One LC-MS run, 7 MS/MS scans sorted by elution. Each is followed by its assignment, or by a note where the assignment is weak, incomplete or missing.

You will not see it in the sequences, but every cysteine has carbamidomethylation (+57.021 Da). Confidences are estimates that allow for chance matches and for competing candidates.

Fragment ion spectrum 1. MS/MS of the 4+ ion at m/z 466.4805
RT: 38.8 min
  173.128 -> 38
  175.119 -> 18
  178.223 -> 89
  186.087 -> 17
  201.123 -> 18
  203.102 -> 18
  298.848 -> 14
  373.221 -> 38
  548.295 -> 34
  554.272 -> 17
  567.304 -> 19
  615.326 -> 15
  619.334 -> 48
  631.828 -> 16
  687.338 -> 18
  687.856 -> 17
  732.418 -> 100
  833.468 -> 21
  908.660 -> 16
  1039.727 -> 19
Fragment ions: 175.12 y1 | 186.09 b2 | 373.22 y3 | 567.30 y8(2+) | 631.83 y9(2+) | 687.34 y10-H2O(2+)
Possible identities:
1. GQQSAEEENFK[GG]KPTR, probability 50%
2. GQQSAEEENFKK[GG]PTR, probability 40%
Positional isomers that this scan does not fully resolve.
Observed mass: 1861.893 Da

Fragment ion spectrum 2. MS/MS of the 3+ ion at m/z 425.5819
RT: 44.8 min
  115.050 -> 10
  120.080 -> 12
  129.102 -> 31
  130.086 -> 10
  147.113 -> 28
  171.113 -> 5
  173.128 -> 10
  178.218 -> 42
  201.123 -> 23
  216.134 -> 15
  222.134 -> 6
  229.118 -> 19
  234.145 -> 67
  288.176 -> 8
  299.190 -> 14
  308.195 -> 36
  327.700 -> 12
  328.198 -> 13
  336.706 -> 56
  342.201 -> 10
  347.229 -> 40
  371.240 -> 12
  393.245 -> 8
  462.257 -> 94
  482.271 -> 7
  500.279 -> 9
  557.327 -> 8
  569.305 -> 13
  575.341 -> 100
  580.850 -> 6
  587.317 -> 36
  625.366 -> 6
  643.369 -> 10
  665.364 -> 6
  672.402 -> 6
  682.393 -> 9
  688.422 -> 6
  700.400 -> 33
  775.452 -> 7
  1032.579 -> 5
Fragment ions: 129.10 y1-H2O | 130.09 y1-NH3 | 147.11 y1 | 173.13 internal-SI-CO | 201.12 internal-SI | 216.13 y2-H2O | 229.12 internal-LD | 234.15 y2 | 288.18 y5(2+) | 342.20 internal-ILD | 347.23 y3 | 371.24 b2 | 462.26 y4 | 482.27 b3-H2O | 500.28 b3 | 557.33 y5-H2O | 569.31 b4-H2O | 575.34 y5 | 587.32 b4 | 672.40 a5 | 682.39 b5-H2O | 688.42 y6 | 700.40 b5 | 775.45 y7 | 1032.58 y9
Possible identities:
1. K[GG]KESILDLSK, probability 80%
2. KK[GG]ESILDLSK, probability 20%
Positional isomers that this scan does not fully resolve.
Observed mass: 1273.724 Da

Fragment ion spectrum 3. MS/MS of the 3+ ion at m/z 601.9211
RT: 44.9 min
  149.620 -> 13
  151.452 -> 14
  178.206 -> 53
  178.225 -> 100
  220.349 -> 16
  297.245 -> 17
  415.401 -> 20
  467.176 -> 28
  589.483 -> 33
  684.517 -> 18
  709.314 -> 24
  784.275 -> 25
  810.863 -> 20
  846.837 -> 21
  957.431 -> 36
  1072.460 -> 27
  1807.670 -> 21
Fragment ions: 467.18 y3 | 709.31 y4 | 957.43 y6 | 1072.46 y7
Possible identities:
1. CSEQVQDFTK[GG]CCK, probability 90%
Modified residues: a diglycine remnant of ubiquitin on K10
Mass error: +1.6 ppm
Bonds covered: 4 of 12
Observed mass: 1802.741 Da
Order taken from the database: C1-Q6, F8-T9, C11-K13

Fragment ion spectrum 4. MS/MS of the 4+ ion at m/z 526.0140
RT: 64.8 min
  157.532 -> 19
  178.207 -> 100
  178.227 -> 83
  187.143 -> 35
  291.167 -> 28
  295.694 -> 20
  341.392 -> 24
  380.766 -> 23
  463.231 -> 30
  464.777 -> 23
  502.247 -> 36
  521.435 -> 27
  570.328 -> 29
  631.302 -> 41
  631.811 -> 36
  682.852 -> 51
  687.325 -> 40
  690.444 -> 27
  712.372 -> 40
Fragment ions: 291.17 y3 | 502.25 b3 | 631.30 y11(2+) | 712.37 b5
Possible identities:
1. K[GG]QMPLQFDLCNHIASGK, probability 90%
Modified residues: a diglycine remnant of ubiquitin on K1
Mass error: +1.2 ppm
Bonds covered: 4 of 16
Observed mass: 2100.027 Da
Order taken from the database: K1-M3, P4-L5, F7-A14, S15-K17

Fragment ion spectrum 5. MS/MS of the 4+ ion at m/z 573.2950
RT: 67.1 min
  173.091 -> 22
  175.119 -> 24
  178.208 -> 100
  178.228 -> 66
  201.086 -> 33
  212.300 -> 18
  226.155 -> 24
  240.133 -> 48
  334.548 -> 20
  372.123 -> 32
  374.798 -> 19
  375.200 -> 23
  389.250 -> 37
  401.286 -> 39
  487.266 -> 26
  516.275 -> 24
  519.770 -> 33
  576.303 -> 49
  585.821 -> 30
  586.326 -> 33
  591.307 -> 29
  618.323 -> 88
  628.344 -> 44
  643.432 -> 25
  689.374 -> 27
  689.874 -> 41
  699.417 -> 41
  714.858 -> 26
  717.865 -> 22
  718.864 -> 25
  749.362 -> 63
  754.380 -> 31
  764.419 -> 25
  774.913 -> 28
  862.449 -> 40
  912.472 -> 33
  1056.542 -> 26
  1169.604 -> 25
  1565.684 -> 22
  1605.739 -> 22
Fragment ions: 240.13 b2-H2O | 389.25 y2 | 519.77 b9-H2O(2+) | 576.30 b10-H2O(2+) | 618.32 y4 | 714.86 b12(2+) | 749.36 y5 | 862.45 y6 | 1056.54 b9 | 1169.60 b10
Possible identities:
1. EKPKPTPDYLMQLMNDK[GG]K, probability 85%
2. other, probability 15%
Modified residues: a diglycine remnant of ubiquitin on K17
Mass error: +0.5 ppm
Bonds covered: 6 of 17
Observed mass: 2289.151 Da
Order taken from the database: E1-Y9, M11-Q12, N15-D16, K17-K18

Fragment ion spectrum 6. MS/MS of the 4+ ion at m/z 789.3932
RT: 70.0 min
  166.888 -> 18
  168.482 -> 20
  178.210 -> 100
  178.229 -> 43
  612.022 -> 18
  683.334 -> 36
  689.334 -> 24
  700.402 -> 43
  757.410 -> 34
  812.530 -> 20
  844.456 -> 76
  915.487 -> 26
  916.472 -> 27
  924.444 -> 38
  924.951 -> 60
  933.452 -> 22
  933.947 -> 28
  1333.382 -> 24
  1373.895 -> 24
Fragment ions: 689.33 b18(3+) | 700.40 y7 | 757.41 y8 | 844.46 y9 | 915.49 y10 | 924.44 b16-H2O(2+) | 924.95 b16-NH3(2+) | 933.45 b16(2+) | 933.95 b16(2+) M+1
Possible identities:
1. EILK[GG]ECVAPHMADIGSVTSSASGPAQSVAK, probability 60%
2. other, probability 40%
Observed mass: 3153.544 Da

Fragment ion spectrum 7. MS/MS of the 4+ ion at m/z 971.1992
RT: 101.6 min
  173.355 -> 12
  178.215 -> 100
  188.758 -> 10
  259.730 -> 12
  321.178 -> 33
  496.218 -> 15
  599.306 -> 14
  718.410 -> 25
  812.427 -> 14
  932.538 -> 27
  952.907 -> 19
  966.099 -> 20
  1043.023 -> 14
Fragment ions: 321.18 y3 | 718.41 y7 | 932.54 y9
Possible identities:
1. FGVYDIDNK[GG]TIELSDDDFLGECECTLGQIVSSK, probability 60%
2. other, probability 40%
Observed mass: 3880.768 Da

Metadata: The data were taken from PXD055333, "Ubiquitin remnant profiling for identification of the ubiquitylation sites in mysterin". The sample was prepared from Homo sapiens. Digest: trypsin. How were the spectra acquired? On Orbitrap Fusion Lumos, using HCD.